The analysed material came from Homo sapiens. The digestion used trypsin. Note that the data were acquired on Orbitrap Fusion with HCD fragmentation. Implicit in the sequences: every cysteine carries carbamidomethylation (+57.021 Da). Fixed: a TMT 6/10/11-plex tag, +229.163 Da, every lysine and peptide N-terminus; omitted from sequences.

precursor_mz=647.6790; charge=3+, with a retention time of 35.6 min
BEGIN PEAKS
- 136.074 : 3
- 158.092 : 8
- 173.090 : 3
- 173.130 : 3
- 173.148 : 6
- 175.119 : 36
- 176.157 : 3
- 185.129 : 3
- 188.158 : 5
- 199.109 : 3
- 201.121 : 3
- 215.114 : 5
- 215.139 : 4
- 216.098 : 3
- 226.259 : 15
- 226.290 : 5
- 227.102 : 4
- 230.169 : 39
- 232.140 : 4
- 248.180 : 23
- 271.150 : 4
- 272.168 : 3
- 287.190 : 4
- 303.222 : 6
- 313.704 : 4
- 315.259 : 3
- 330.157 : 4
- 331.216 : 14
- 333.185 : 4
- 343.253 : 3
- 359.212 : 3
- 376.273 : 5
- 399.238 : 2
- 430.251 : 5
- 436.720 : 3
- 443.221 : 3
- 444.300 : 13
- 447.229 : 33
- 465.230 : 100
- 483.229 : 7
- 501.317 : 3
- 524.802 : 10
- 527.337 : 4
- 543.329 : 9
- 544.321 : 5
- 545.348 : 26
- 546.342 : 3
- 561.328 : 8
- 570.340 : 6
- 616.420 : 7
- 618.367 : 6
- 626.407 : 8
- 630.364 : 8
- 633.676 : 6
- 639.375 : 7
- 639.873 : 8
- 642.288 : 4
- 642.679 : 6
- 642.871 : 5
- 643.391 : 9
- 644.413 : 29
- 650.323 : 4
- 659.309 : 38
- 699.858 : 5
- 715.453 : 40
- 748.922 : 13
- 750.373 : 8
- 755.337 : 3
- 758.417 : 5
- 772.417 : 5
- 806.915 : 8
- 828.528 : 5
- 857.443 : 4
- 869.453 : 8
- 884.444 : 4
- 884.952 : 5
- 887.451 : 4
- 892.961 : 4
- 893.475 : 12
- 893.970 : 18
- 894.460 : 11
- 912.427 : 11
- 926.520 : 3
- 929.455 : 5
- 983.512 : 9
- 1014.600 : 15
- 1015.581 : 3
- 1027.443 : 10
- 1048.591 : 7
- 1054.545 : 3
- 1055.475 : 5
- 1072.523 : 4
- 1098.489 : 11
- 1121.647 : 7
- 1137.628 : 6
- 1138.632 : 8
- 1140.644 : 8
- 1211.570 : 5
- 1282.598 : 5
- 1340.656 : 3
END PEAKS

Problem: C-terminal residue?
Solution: The residue is arginine (R).

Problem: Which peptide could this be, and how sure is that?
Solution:
1) EALSQEAGGPEVQQLR | very strong, 99%

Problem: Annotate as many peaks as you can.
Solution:
158.092 → y1-NH3
175.119 → y1
230.169 → intact tag
331.216 → a1
359.212 → b1
399.238 → y3-NH3
430.251 → b2
543.329 → b3
544.321 → y4
630.364 → b4
643.391 → y5
699.858 → y13 2+
758.417 → b5
772.417 → y6
869.453 → b6-H2O
887.451 → b6
926.520 → y8
983.512 → y9
1054.545 → y10

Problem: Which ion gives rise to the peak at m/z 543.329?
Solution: That peak, m/z 543.329, is b3: the first 3 residues (EAL), charge 1+.